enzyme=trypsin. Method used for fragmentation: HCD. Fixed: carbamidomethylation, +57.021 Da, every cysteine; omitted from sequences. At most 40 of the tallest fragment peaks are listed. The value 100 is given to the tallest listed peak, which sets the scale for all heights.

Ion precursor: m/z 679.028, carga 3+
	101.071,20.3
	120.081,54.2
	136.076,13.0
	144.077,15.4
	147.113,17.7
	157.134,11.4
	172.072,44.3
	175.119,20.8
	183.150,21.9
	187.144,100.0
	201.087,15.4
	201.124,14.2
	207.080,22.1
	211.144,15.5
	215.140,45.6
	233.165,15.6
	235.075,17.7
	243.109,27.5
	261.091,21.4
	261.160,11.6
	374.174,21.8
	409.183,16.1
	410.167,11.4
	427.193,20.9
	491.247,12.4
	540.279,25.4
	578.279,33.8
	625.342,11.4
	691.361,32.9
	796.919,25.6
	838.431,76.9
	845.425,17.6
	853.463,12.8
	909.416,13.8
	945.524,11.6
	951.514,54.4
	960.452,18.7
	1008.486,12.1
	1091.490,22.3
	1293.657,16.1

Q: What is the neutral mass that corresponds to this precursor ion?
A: (m/z − 1.00728) × 3 = 2034.062 Da.

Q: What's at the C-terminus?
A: That is lysine (K).

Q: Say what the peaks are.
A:
- int TI-CO, 187.144
- y7+, 838.431
- y8+, 951.514
- immonium F, 120.081
- int TI, 215.140
- b1+, 172.072
- y5+, 578.279
- y6+, 691.361
- b2+, 243.109
- b5-H2O+, 540.279
- b4-H2O+, 427.193
- immonium Q, 101.071
- y1+, 147.113
- y11+, 1293.657
- int IF-CO, 233.165
- a1+, 144.077
- int LS, 201.124
- y4+, 491.247
- int IF, 261.160

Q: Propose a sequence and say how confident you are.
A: (carb)-QATTIIADNIIFLSDQTK (99%)

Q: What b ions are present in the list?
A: b1 and b2.